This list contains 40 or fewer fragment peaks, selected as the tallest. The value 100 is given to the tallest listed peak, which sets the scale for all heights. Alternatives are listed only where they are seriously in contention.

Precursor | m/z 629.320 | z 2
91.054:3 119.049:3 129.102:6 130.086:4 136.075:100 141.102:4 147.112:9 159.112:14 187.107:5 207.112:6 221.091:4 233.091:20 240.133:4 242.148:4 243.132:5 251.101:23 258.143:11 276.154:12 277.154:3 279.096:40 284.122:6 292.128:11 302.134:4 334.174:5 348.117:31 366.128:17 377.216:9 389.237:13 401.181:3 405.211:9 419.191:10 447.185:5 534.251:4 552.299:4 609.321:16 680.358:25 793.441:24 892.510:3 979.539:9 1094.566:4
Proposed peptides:
1) YDSVIAGYLEK - 99%
Intensity explained: 86%; Backbone bonds with an ion: 10 of 10; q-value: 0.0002; Protein match: Bifunctional purine biosynthesis protein PurH (purH, A0A0K2GBZ2); Measured neutral mass: 1256.625 Da; Order not shown by the fragments: none
Annotation:
91.054 3 ?
119.049 3 ?
129.102 6 y1-H2O
130.086 4 y1-NH3
136.075 100 immonium Y
141.102 4 ?
147.112 9 y1
159.112 14 int. SV-CO
187.107 5 int. SV
207.112 6 ?
221.091 4 int. GY
233.091 20 ?
240.133 4 ?
242.148 4 int. IAG
243.132 5 int. LE
251.101 23 a2
258.143 11 y2-H2O
276.154 12 y2
277.154 3 int. YL
279.096 40 b2
284.122 6 int. DSV-H2O
292.128 11 int. AGY
302.134 4 int. DSV
334.174 5 int. GYL
348.117 31 b3-H2O
366.128 17 b3
377.216 9 ?
389.237 13 y3
401.181 3 ?
405.211 9 int. IAGY
419.191 10 ?
447.185 5 b4-H2O
534.251 4 ?
552.299 4 y4
609.321 16 y5
680.358 25 y6
793.441 24 y7
892.510 3 y8
979.539 9 y9
1094.566 4 y10

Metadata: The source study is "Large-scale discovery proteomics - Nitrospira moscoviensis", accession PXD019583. Sample source (organism): Nitrospira moscoviensis. Proteins were subjected to digestion with trypsin. Instrument used: Q Exactive.